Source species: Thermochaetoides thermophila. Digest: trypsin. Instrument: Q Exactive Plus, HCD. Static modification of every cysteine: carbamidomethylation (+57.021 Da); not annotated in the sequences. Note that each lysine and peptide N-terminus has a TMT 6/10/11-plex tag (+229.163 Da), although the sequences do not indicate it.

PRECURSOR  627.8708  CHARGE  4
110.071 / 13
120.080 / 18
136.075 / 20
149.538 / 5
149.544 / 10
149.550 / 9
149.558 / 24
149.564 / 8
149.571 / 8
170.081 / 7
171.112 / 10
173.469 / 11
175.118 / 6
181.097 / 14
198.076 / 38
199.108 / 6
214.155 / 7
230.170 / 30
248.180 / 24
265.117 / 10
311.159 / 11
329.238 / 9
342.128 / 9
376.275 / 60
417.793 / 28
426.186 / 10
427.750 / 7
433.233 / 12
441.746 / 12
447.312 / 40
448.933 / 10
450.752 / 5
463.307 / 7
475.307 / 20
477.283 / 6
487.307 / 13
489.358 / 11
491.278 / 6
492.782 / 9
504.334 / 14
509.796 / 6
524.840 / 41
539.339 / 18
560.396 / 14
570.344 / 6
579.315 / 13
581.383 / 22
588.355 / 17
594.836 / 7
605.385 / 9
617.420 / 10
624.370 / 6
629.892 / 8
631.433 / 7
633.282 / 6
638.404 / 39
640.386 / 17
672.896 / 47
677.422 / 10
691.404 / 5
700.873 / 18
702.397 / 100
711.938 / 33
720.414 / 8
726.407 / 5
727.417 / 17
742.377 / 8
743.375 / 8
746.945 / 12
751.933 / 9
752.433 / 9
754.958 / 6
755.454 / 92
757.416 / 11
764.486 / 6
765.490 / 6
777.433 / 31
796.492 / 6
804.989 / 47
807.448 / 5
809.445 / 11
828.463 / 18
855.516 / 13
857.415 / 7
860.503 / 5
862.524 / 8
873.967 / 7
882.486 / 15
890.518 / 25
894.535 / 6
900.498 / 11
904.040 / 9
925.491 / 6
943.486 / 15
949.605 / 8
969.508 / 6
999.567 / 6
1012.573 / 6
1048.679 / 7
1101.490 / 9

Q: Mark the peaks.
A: 376.275 [y1 +K], 417.793 [y3²⁺ +TK], 949.605 [y4 +D], 475.307 [y4²⁺], 1048.679 [y5 +V], 524.840 [y5²⁺], 581.383 [y6²⁺ +L], 638.404 [y7²⁺ +N], 711.938 [y8²⁺ +F], 755.454 [y9²⁺ +S], 804.989 [y10²⁺ +V], 855.516 [y11²⁺ +T], 904.040 [y12²⁺ +P], 727.417 [y16³⁺], 329.238 [b1 +V], 487.307 [b3 +GT], 588.355 [b4 +T], 702.397 [b5 +N], 900.498 [b7 +PT], 999.567 [b8 +V], 629.892 [y7-NH3²⁺], 746.945 [y9-NH3²⁺], 570.344 [b4-H2O], 882.486 [b7-H2O], 171.112 [internal-PT-CO], 181.097 [internal-PT-H2O], 199.108 [internal-PT], 120.080 [imm F], 230.170 [intact tag]

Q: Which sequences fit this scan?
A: VGTTNPTVSFNLVDTKK
Certainty: 99%

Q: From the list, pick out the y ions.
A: y1, y3, y4, y5, y6, y7, y8, y9, y10, y11, y12 and y16.

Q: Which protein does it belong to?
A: Probable dipeptidyl-aminopeptidase B (CTHT_0021920, G0S3Y9, Chaetomium thermophilum), residues 256 to 272.

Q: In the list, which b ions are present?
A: b1, b3, b4, b5, b7 and b8.

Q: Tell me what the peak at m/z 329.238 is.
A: You are looking at b1 at m/z 329.238, which corresponds to the first residue (V), charge 1+.